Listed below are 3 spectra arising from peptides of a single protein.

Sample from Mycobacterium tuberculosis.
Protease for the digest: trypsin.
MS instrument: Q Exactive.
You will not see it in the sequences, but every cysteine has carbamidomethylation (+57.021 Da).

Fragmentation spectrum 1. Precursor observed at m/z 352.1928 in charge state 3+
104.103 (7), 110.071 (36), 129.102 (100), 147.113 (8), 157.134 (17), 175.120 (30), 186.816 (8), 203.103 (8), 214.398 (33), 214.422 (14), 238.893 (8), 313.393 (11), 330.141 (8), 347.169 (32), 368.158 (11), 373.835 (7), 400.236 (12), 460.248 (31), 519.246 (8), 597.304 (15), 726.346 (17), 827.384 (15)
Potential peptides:
* VKTEHLGDR 99%
Annotation:
110.071,H immonium
175.120,y1+
330.141,y3-NH3+
347.169,y3+
460.248,y4+
597.304,y5+
726.346,y6+
827.384,y7+

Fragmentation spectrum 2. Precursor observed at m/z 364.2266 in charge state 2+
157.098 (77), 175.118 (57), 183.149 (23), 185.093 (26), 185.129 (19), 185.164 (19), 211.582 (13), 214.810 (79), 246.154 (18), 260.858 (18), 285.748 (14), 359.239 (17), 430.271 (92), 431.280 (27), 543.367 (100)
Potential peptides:
* SPLALAR 98%
Annotation:
157.098,a2+
175.118,y1+
185.093,b2+
185.129,internal-LA
246.154,y2+
359.239,y3+
430.271,y4+
543.367,y5+

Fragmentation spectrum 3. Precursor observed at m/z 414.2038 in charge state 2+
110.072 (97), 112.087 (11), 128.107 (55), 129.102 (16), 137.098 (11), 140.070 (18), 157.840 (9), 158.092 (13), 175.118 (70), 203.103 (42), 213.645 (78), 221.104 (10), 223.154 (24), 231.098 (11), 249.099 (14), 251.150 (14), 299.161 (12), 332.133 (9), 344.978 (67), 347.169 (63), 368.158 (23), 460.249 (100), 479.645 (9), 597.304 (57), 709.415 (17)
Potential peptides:
* TEHLGDR 98%
Annotation:
110.072,H immonium
112.087,R-NH3 immonium
158.092,y1-NH3+
175.118,y1+
203.103,a2+
223.154,internal-HL-CO
231.098,b2+
251.150,internal-HL
299.161,y5++
347.169,y3+
368.158,b3+
460.249,y4+
597.304,y5+

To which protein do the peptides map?
Phenylalanine--tRNA ligase alpha subunit (pheS, P9WFU3).

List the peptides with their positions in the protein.
VKTEHLGDR (30-38), TEHLGDR (32-38), SPLALAR (39-45).

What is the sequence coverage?
Coverage = 16/341 residues = 5%.